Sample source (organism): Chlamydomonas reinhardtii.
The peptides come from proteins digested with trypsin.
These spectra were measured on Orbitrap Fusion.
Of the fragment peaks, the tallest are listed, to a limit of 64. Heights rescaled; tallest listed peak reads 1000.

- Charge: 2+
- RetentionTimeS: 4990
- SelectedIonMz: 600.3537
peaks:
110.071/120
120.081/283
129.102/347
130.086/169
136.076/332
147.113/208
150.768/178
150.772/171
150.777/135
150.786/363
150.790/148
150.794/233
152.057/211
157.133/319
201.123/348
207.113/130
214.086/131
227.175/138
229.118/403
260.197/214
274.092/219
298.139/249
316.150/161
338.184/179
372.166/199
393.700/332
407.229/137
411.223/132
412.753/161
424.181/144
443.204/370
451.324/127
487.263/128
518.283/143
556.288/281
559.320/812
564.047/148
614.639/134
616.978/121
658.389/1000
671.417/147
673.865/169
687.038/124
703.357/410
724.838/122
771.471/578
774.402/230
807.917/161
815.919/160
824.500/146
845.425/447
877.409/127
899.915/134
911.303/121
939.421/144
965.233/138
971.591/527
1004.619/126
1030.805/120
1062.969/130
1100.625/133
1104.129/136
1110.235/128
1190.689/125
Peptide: VESLLVSPISR (confidence 99%)
Mods: none
Precursor mass error: +0.6 ppm
Explained intensity: 30%
Bond coverage: 6 of 10
Source protein: RNA helicase (CHLRE_03g182950v5, A0A2K3DXU4)
Species: Chlamydomonas reinhardtii
Observed mass: 1198.693 Da
Order not shown by the fragments: S7-R11
Annotation:
m/z 658.389: y6
m/z 559.320: y5
m/z 771.471: y7
m/z 971.591: y9
m/z 229.118: b2
m/z 201.123: a2
m/z 298.139: b3-H2O
m/z 316.150: b3
m/z 1100.625: y10
m/z 411.223: b4-H2O